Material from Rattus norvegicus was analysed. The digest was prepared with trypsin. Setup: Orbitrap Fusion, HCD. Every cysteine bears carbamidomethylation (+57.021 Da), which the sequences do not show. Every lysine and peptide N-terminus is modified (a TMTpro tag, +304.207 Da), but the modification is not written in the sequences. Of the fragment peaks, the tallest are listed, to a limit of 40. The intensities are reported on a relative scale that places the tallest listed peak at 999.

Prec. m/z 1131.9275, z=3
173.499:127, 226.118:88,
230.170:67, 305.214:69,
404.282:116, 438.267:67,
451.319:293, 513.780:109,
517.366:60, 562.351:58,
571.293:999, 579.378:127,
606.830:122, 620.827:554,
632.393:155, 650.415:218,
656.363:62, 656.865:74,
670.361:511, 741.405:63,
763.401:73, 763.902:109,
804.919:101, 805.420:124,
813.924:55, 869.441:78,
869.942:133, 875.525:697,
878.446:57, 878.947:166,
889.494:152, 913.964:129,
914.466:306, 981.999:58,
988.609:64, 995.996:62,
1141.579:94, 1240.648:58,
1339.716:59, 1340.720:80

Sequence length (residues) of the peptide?
Residue count: 24.

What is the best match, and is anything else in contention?
VIDQEHDVVWTEAYIDSTLPQAQK (prob. 0.99)

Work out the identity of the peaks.
y1 +K: 451.319
y2 +Q: 579.378
y3 +A: 650.415
y5 +PQ: 875.525
y5(2+): 438.267
y6 +L: 988.609
b1 +V: 404.282
b2 +I: 517.366
b3 +D: 632.393
b5 +QE: 889.494
b6(2+) +H: 513.780
b7 +D: 1141.579
b7(2+): 571.293
b8 +V: 1240.648
b8(2+): 620.827
b9 +V: 1339.716
b9(2+): 670.361
b10(2+) +W: 763.401
b11(2+) +T: 813.924
b12(2+) +E: 878.446
b13(2+) +A: 913.964
y2-NH3: 562.351
b11-H2O(2+): 804.919
b12-H2O(2+): 869.441
int(PQ): 226.118
whole tag: 305.214
b10(2+) isotope: 763.902
b11-H2O(2+) isotope: 805.420
b12-H2O(2+) isotope: 869.942
b9 isotope: 1340.720